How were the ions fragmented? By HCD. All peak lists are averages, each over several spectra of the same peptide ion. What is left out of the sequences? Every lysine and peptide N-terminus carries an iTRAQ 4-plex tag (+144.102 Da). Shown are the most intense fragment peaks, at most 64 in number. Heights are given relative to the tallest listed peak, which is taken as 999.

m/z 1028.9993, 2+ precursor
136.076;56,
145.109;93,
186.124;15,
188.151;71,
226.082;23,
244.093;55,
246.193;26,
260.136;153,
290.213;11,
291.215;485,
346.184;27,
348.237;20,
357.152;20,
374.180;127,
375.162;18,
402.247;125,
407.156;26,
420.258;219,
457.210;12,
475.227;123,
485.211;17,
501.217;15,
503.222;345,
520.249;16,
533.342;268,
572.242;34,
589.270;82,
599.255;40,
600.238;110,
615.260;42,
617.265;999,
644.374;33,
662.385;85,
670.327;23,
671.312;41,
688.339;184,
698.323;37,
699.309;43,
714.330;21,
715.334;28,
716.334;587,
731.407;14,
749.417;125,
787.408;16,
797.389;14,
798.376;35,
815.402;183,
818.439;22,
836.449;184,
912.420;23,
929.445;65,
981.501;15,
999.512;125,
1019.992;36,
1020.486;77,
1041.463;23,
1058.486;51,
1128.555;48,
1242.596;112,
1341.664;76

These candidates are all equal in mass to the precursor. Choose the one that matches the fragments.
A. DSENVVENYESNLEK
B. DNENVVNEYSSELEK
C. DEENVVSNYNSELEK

B. Matched b and y ions per candidate: 4 for A, 18 for B and 6 for C.

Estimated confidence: 99%
Fragment assignments: 617.27 -> b4; 716.33 -> b5; 291.22 -> y1; 503.22 -> b3; 533.34 -> y3; 420.26 -> y2; 688.34 -> a5; 836.45 -> y6; 815.40 -> b6; 260.14 -> b1; 374.18 -> b2; 402.25 -> y2-H2O; 999.51 -> y7; 749.42 -> y5; 475.23 -> a3; 1242.60 -> y9; 600.24 -> b4-NH3; 145.11 -> cleaved tag; 662.39 -> y4; 589.27 -> a4; 1020.49 -> precursor-NH3(2+); 1341.66 -> y10; 929.45 -> b7; 136.08 -> imm. Y; 244.09 -> int. NE; 1058.49 -> b8; 1128.56 -> y8; 699.31 -> b5-NH3; 599.26 -> b4-H2O; 698.32 -> b5-H2O; 1019.99 -> precursor-H2O(2+); 798.38 -> b6-NH3; 644.37 -> y4-H2O; 346.18 -> a2; 407.16 -> int. NEY; 226.08 -> int. NE-H2O; 1041.46 -> b8-NH3; 912.42 -> b7-NH3; 818.44 -> y6-H2O; 357.15 -> b2-NH3; 485.21 -> b3-H2O; 787.41 -> a6; 981.50 -> y7-H2O; 731.41 -> y5-H2O; 797.39 -> b6-H2O; 457.21 -> int. NENV